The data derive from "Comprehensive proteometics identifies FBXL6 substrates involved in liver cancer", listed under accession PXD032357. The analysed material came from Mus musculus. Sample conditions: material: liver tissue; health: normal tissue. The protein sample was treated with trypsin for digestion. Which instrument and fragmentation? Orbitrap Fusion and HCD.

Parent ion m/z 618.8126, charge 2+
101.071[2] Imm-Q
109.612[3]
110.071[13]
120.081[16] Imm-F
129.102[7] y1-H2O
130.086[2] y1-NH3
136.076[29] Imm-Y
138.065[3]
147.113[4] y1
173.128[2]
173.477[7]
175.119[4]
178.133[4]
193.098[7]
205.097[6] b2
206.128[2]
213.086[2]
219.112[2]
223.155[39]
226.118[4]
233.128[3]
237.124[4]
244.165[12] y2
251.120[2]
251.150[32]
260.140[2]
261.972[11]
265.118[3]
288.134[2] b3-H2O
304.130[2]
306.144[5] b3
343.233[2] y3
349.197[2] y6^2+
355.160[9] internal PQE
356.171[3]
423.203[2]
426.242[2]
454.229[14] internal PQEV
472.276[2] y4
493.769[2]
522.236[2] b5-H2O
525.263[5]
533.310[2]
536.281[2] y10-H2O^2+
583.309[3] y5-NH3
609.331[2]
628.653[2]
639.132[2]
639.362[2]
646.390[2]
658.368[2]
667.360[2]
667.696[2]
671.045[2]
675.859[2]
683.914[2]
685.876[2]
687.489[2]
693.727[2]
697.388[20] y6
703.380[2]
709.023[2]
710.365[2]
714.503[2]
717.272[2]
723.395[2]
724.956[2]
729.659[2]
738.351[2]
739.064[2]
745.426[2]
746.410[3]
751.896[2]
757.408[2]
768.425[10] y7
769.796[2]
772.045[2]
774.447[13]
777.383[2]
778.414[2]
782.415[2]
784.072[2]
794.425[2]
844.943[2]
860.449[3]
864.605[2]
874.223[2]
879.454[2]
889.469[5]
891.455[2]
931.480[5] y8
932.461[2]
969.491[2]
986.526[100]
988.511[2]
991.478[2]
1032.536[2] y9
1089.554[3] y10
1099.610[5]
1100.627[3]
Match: FGTYAPQEVPK - 0.90
Calculated mass: 1235.6186 Da
Precursor error: -6.5 ppm
Bond coverage: 9 of 10
Protein: Estradiol 17 beta-dehydrogenase 5 (Akr1c6, P70694)
Location: 21-31
Peptide ends: one end was not made by the enzyme